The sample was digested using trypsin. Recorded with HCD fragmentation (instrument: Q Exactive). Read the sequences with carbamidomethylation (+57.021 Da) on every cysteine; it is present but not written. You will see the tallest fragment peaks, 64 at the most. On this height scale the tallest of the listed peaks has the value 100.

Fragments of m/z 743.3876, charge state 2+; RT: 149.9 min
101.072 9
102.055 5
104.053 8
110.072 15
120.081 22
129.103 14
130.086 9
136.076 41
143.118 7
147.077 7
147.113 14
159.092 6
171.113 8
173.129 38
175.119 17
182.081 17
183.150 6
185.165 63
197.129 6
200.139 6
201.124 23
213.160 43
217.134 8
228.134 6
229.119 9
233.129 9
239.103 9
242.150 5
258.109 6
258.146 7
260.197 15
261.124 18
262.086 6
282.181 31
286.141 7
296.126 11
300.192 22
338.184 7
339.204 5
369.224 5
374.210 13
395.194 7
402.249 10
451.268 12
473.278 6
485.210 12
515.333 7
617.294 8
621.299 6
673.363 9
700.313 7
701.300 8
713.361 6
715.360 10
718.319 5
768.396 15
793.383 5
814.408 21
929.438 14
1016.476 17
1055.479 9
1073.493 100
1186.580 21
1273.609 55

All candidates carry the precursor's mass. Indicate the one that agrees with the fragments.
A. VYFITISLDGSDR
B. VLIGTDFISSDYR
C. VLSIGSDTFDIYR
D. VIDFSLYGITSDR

Option C: VLSIGSDTFDIYR. b and y ions matched: 1 for A, 4 for B, 12 for C and 3 for D.

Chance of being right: 90%
Peak annotations:
1073.493	y9
185.165	a2
1273.609	y11
213.160	b2
136.076	imm. Y
173.129	internal LS-CO
282.181	b3-H2O
201.124	internal LS
120.081	imm. F
300.192	b3
814.408	y6
1186.580	y10
175.119	y1
1016.476	y8
929.438	y7
451.268	y3
229.119	internal DI
1055.479	y9-H2O
171.113	internal IG
143.118	internal IG-CO
258.146	internal SIG
338.184	y2
713.361	y5